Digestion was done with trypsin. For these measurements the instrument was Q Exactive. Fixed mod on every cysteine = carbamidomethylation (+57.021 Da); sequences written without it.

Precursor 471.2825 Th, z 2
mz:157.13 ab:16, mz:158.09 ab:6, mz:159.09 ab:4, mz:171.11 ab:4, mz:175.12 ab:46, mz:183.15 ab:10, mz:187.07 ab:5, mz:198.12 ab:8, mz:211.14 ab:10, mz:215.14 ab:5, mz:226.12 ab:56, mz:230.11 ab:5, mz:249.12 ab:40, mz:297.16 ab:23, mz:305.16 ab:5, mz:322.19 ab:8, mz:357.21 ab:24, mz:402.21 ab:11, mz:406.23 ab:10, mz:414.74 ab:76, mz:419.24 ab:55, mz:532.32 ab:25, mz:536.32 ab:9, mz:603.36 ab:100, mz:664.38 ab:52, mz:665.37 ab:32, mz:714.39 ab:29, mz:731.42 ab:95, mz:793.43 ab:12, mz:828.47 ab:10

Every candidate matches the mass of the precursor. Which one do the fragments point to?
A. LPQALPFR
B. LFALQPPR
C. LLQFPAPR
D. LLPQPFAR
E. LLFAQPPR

It's A: LPQALPFR.

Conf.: firm, 99%
What each peak is:
603.36,y5
731.42,y6
414.74,y7++
226.12,int. PQ
419.24,y3
175.12,y1
714.39,y6-NH3
532.32,y4
297.16,int. PQA
402.21,y3-NH3
828.47,y7
183.15,a2
211.14,b2
406.23,y7-NH3++
322.19,y2
198.12,int. PQ-CO
158.09,y1-NH3
305.16,y2-NH3